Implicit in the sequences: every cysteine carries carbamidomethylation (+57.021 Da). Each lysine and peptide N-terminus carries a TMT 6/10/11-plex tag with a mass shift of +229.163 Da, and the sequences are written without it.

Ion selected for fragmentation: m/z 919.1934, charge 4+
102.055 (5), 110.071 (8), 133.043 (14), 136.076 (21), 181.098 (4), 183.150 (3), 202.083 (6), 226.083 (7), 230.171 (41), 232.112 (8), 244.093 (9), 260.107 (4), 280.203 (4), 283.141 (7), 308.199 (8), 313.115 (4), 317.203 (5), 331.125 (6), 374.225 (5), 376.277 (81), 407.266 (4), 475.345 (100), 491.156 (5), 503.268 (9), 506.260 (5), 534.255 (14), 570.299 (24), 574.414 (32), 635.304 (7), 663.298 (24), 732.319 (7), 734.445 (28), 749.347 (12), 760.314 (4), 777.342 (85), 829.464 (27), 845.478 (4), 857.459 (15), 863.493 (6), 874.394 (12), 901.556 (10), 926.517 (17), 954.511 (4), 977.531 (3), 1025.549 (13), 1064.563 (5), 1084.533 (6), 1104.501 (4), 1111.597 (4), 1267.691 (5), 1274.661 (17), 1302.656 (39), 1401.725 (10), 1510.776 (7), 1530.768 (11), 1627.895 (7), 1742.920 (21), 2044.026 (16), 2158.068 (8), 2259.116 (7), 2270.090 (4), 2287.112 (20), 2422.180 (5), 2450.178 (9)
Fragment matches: {"E immonium": 102.055, "C(cam) immonium": 133.043, "Y immonium": 136.076, "int SN": 202.083, "int EN-H2O": 226.083, "cleaved tag": 230.171, "int CV-CO": 232.112, "int EN": 244.093, "int CV": 260.107, "int PPI": 308.199, "int SNE-H2O": 313.115, "b1": 317.203, "int SNE": 331.125, "b2": 374.225, "y1": 376.277, "int PPIV": 407.266, "y2": 475.345, "int CSNE": 491.156, "a3": 506.260, "b3": 534.255, "y3": 574.414, "a4": 635.304, "b4": 663.298, "y4": 734.445, "a5": 749.347, "b5-NH3": 760.314, "b5": 777.342, "y5-H2O": 845.478, "y5": 863.493, "b6": 874.394, "y6": 977.531, "y7": 1064.563, "b8": 1084.533, "b11": 1627.895, "b12": 1742.920, "b14": 2044.026, "b15": 2158.068, "a16": 2259.116, "b16-NH3": 2270.090, "b16": 2287.112, "a17": 2422.180, "b17": 2450.178}
Match: SGCENPPIVSKDWDNEYCSNECVVK
Chance of being right: 0.99
Calculated monoisotopic mass: 3672.7467 Da; Explained intensity: 73%; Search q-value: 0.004; Source protein: TOX high mobility group box family member 4 (TOX4, O94842); Protein positions: 575-599; Protein's organism: Homo sapiens; Observed mass: 3672.744 Da

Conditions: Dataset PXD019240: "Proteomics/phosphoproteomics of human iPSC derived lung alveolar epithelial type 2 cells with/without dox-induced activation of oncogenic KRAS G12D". The sample derives from Homo sapiens. Recorded for this sample: strain: iPSC line with NKX2-1 GFP and SFTPC tdTomato reporters; material: iPSC-derived alveolar epithelial type 2 cells; genotype: doxycycline-inducible KRAS G12D in AAVS1; extract: whole proteome; tmt mix: doxycycline vs vehicle. The digesting enzyme was trypsin. MS used: Q Exactive HF-X. Charge deconvolution was applied to those fragments whose charge was readable.